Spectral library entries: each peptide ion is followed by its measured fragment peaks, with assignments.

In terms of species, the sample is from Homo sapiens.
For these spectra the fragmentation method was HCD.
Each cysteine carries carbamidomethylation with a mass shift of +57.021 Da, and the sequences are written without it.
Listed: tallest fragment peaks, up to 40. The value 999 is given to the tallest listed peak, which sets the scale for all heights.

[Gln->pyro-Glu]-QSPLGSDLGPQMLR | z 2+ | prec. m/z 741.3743
175.119 321 y1
183.149 357 internal PL-CO
187.144 278
201.123 216 internal DL-CO
211.144 175 internal PL
215.139 262
217.082 82
229.118 146 internal DL
255.145 95
268.165 85 internal PLG
272.172 86
278.113 271 b3-H2O
288.202 199 y2
296.124 523 b3
316.150 180 internal SDL
381.213 264 a4
409.208 317 b4
419.243 145 y3
427.182 122
445.192 86
466.232 235 b5
470.224 274 internal PLGSD
483.268 373
544.262 125
582.339 165
633.341 94 y12-H2O^2
639.357 585
642.344 255 y12^2
644.355 445 y5
650.274 83 b7-H2O
701.376 999 y6
752.440 181
814.459 407 y7
823.478 307
929.485 311 y8
936.565 187
1016.519 232 y9
1055.522 111 y10-H2O
1073.539 452 y10
1152.554 120
Conf.: 99%

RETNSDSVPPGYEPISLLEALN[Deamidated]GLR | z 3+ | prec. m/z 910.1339
231.097 145 internal ET
243.134 188 internal LE
257.124 153
277.119 59
318.177 63
344.182 72
345.225 307 y3
460.252 172 y4
544.240 333 internal PPGYE
573.332 85 y5
629.323 271
644.371 70 y6
648.889 72 y12^2
676.673 75
703.303 84 b6
773.411 194 y7
790.331 175 b7
857.454 68
861.408 343 a8
871.426 81
886.496 233 y8
889.400 999 b8
920.496 766 y17^2
942.525 186
971.508 80
982.466 70
1005.488 79
1014.007 143
1014.510 271
1043.557 102
1070.543 156
1071.052 284 y20^2
1086.614 235 y10
1191.605 75
1192.622 149
1257.705 77
1296.758 417 y12
1404.656 73
1432.646 336 b13
1742.911 71 y16
Conf.: 99%

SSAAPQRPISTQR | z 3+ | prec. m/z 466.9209
101.071 24 imm. Q
102.055 65
110.072 36
115.087 24 internal AA-CO
129.066 62
129.102 107
143.082 24 internal AA
147.077 195 a2
147.113 50
157.061 101 b2-H2O
159.077 35 internal SA
159.113 23
169.134 37
175.072 157 b2
175.119 50 y1
183.077 27
187.108 24
228.098 248 b3-H2O
246.109 169 b3
289.150 24 a4
317.146 48 b4
358.190 77
361.540 133
460.915 47 prec-H2O^3
493.281 32 y8^2
533.296 59 y9-NH3^2
540.317 33
541.808 999 y9^2
547.286 43
557.245 33
577.326 380 y10^2
612.845 634 y11^2
618.322 34
656.361 85 y12^2
661.354 34
701.392 41 y6
708.316 25
715.377 26
749.368 50
836.397 57
Conf.: 99%